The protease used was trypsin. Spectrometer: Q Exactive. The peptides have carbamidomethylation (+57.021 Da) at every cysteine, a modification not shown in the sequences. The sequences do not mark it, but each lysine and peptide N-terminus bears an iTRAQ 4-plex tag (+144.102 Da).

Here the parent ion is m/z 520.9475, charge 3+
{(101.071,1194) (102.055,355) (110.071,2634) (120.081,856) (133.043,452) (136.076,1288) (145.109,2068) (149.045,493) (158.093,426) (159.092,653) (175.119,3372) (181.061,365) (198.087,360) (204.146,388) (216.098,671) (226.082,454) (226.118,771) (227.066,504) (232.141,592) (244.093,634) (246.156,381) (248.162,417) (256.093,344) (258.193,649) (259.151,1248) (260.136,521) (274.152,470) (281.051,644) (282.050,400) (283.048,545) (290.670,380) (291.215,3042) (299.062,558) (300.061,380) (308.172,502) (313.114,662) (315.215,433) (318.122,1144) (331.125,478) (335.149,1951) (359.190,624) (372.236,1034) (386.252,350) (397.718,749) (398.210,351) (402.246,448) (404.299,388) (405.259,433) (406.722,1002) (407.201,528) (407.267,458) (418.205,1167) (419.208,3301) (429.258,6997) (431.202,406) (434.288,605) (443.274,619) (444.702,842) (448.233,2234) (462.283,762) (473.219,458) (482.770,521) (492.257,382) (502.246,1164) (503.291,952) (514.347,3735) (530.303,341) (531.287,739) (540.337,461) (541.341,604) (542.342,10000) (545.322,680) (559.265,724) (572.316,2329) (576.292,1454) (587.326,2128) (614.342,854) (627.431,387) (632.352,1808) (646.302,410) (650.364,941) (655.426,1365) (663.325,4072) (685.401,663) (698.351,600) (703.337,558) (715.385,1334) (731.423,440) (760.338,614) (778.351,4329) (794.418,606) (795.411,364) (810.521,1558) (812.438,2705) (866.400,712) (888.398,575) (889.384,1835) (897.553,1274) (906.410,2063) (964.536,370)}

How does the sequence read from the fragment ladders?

The precursor at m/z 520.9475, charge 3+, has a neutral mass of 1559.821 Da.

y ladder, starting at 19.018 for water plus a proton, read from the C-terminus:
y1 175.119: +156.101 = R
y2 335.149: +160.030 = C(+57.02)
y3 448.233: +113.084 = L/I
y4 576.292: +128.059 = Q
y5 663.325: +87.033 = S
y6 778.351: +115.026 = D
y7 906.410: +128.059 = Q
End of the y ladder to MH+: 654.42 = an unassigned stretch

Stepping through the b ions from the N-terminus, beginning from a proton (1.007):
b1 259.151: +258.144 = N with the terminal +144.10
b2 372.236: +113.085 = L/I
b3 429.258: +57.022 = G
b4 542.342: +113.084 = L/I
b5 655.426: +113.084 = L/I

For the matched peptide, NLGLIQDSQICR, the calculated mass is 1559.821 Da. The steps do not tell L from I, so the letters chosen there are not shown by the ladders.

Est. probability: 99%
Explained peaks:
m/z 101.071: Imm-Q
m/z 133.043: Imm-C(cam)
m/z 145.109: cleaved tag
m/z 158.093: y1-NH3
m/z 175.119: y1
m/z 198.087: int SQ-H2O
m/z 216.098: int SQ
m/z 244.093: int QD
m/z 259.151: b1
m/z 313.114: int QDS-H2O
m/z 318.122: y2-NH3
m/z 331.125: int QDS
m/z 335.149: y2
m/z 372.236: b2
m/z 429.258: b3
m/z 444.702: y7-H2O++
m/z 448.233: y3
m/z 514.347: a4
m/z 542.342: b4
m/z 559.265: y4-NH3
m/z 576.292: y4
m/z 627.431: a5
m/z 646.302: y5-NH3
m/z 655.426: b5
m/z 663.325: y5
m/z 760.338: y6-H2O
m/z 778.351: y6
m/z 888.398: y7-H2O
m/z 889.384: y7-NH3
m/z 906.410: y7